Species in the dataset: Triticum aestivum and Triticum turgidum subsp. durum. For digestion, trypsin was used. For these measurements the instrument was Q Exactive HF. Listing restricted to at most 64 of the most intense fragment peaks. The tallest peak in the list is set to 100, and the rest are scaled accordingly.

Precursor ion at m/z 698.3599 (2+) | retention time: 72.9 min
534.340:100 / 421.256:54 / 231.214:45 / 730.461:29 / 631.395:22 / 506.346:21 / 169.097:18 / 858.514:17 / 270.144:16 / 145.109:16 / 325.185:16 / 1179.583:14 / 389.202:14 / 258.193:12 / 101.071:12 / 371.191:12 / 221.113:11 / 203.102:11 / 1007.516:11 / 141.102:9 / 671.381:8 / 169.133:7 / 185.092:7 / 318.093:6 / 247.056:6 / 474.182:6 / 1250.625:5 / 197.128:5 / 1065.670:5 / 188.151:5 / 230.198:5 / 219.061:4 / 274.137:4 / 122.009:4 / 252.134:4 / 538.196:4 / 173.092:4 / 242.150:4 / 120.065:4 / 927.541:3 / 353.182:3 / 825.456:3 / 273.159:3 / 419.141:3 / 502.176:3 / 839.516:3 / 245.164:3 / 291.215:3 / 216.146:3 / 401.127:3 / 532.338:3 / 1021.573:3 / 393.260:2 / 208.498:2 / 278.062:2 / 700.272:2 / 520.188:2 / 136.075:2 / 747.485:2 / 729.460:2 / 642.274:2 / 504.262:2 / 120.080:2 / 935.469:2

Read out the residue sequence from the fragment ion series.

Charge 2+ and m/z 698.3599 put the neutral mass of the precursor at 1394.705 Da.

We read the b series from the N-terminus, starting from a proton (1.007):
b1 258.193: +257.186 = L/I with the terminal +144.10
b2 421.256: +163.063 = Y
b3 534.340: +113.084 = L/I
b4 631.395: +97.055 = P
b5 730.461: +99.066 = V
b6 858.514: +128.053 = Q
b7 1007.516: +149.002 = C(+45.99)
From the last b ion to the whole peptide (MH+ - H2O): 370.19 = a gap of unknown composition

That gives [iTRAQ4plex]-LYLPVQC[Methylthio]{370.19}; these steps do not settle the rest. Leu and Ile weigh the same, so both are written L.

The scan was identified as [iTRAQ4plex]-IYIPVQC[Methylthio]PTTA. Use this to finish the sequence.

The gap of 370.19 is PTTA, calculated 370.185.
Calculated mass 1394.706 Da; observed 1394.705 Da.

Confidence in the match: 99%
Ions assigned:
m/z 101.071: immonium Q
m/z 136.075: immonium Y
m/z 145.109: whole tag
m/z 169.133: internal PV-CO
m/z 173.092: y2-H2O+
m/z 185.092: internal TT-H2O
m/z 197.128: internal PV
m/z 203.102: internal TT
m/z 219.061: internal C[Methylthio]P-CO
m/z 230.198: a1+
m/z 247.056: internal C[Methylthio]P
m/z 258.193: b1+
m/z 274.137: y3-H2O+
m/z 278.062: internal QC[Methylthio]
m/z 325.185: internal PVQ
m/z 371.191: y4-H2O+
m/z 389.202: y4+
m/z 393.260: a2+
m/z 421.256: b2+
m/z 474.182: internal PVQC[Methylthio]
m/z 506.346: a3+
m/z 520.188: y5-H2O+
m/z 534.340: b3+
m/z 538.196: y5+
m/z 631.395: b4+
m/z 730.461: b5+
m/z 858.514: b6+
m/z 1007.516: b7+